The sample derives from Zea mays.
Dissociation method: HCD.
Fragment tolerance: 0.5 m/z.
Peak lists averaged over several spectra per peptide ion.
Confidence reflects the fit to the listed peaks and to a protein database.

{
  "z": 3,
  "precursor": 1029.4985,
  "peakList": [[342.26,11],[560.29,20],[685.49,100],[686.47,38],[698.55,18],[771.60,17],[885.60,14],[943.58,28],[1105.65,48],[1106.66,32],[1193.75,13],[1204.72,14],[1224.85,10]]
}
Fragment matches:
y7 685.49
y11 1105.65
y7 isotope 686.47
y11 isotope 1106.66
y9 885.60
y12 1204.72
b3 342.26
y22++ 1224.85
Proposed peptides: {"VELPEAM[Oxidation]DILEIDHNM[Oxidation]VYGSIPAAAAER": "uncertain, 60%"}